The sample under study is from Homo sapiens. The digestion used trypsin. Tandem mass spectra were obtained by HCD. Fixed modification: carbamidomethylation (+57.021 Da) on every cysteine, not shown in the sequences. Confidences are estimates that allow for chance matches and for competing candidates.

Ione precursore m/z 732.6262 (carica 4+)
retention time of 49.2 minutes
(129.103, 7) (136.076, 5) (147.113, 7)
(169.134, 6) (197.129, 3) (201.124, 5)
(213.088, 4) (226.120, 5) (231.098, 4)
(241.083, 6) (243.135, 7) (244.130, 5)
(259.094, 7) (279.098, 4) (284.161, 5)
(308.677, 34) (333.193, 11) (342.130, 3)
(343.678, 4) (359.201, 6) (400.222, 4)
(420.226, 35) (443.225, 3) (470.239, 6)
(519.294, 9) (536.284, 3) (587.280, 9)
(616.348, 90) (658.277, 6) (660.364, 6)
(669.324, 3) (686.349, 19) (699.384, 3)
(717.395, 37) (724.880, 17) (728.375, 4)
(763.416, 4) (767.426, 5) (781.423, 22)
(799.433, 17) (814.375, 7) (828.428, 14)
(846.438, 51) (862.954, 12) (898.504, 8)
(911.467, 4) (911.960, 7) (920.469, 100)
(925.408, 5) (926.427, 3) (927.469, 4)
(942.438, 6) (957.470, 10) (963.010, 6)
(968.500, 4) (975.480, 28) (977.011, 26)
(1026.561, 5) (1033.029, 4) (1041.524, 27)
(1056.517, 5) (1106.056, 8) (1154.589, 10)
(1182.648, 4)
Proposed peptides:
1. DKSQQVIVQGVHELYDLEETPVSWK: very strong
Chemical formula: C131H203N33O43
Theoretical neutral mass: 2926.4713 Da
Precursor mass error: +1.5 ppm
Intensity explained: 91%
Precursor neutral mass: 2926.476 Da
Stretches of unproven order: D1-K2, S3-Q5, G10-V11
Matched peaks:
920.47  b16(2+)
616.35  y5
846.44  y7
717.40  y6
420.23  y3
308.68  y5(2+)
975.48  y8
1041.52  b18(2+)
977.01  b17(2+)
781.42  b14(2+)
686.35  b6
724.88  b13(2+)
799.43  b7
828.43  y7-18
862.95  b15(2+)
333.19  y2
957.47  y8-18
519.29  y4
587.28  b5
898.50  b8
1106.06  b19(2+)
243.14  int EL
129.10  y1-18
147.11  y1
911.96  b16-17(2+)
259.09  int EE
359.20  y6(2+)
169.13  int PV-28
241.08  int EE-18
470.24  int PVSW
660.36  b12(2+)
226.12  b2-18
284.16  int PVS
244.13  b2
1026.56  b9
136.08  imm(Y)
1056.52  y18-17(2+)
968.50  b17-17(2+)
1182.65  b11
213.09  int ET-18
911.47  b16-18(2+)
728.38  precursor-17(4+)
279.10  int YD
231.10  int ET
400.22  b7(2+)
343.68  b6(2+)
699.38  y6-18
197.13  int PV
669.32  b6-17
443.23  int SQQV